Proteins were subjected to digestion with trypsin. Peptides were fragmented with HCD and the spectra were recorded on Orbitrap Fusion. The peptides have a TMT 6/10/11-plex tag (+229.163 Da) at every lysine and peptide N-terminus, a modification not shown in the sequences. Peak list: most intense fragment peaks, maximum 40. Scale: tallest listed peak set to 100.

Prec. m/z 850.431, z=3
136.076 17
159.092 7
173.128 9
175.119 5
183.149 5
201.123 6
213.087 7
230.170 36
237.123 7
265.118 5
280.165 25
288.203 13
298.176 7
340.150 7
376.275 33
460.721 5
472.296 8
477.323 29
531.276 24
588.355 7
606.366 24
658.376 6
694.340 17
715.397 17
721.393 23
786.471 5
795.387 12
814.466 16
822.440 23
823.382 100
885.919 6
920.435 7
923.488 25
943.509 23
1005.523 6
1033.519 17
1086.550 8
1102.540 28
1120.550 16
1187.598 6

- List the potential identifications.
  WDYEPLSIETYTTDETK [confident, 99%]

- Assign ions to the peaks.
  y1 (376.28); y2 (477.32); y3 (606.37); y4 (721.39); y5 (822.44); y6 (923.49); y7 (1086.55); y8 (1187.60); b2 (531.28); b3 (694.34); b4 (823.38); b5 (920.44); b6 (1033.52); b7 (1120.55); y3-H2O (588.36); b7-H2O (1102.54); a4 (795.39); a6 (1005.52); internal LS-CO (173.13); internal LS (201.12); internal TY-CO (237.12); internal TY (265.12); internal PLS-H2O (280.17); internal PLS (298.18); imm(Y) (136.08); imm(W) (159.09); intact tag (230.17)

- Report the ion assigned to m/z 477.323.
  It is y2 at m/z 477.323: the last 2 residues (TK), charge 1+.

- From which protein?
  LD04457p (Dmel\CG14502, Q7K174), residues 28 to 44.

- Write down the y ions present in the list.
  y1, y2, y3, y4, y5, y6, y7 and y8.

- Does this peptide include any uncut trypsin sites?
  Count: 0.